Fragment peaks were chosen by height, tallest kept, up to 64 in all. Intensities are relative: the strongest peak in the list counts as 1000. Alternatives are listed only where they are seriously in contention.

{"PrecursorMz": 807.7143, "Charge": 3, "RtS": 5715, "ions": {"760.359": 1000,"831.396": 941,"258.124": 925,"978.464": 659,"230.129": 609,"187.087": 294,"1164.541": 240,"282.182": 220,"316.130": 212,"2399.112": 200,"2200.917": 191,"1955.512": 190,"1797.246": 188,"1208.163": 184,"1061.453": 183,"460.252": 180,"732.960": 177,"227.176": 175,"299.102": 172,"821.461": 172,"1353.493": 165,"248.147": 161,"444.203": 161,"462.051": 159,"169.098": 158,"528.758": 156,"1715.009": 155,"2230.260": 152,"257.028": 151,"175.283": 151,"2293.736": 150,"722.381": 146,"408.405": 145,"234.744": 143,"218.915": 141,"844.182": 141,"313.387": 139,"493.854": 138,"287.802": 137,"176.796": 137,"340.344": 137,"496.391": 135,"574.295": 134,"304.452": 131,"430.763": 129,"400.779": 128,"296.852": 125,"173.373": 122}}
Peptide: AWWEPALTSSQWFAGENGQQK
Assignment confidence: highly likely
Not ruled out: none close
Modifications: none; Formula: C111H153N29O33; Monoisotopic mass: 2420.1186 Da; Mass error: +1.0 ppm; Matched intensity: 49%; Backbone bonds with an ion: 8 of 20; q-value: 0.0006; Neutral mass: 2420.121 Da; Order taken from the database: A1-W2, E4-Q11, G15-E16, G18-K21
Ions assigned: y4 (460.25), y5 +N (574.30), y7 +GE (760.36), y8 +A (831.40), y9 +F (978.46), y10 +W (1164.54), b2 +AW (258.12), b3 +W (444.20), a2 (230.13), internal PA (169.10), internal PAL (282.18), internal WE (316.13)

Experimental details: Cleaved with trypsin. The measurements were made on Q Exactive.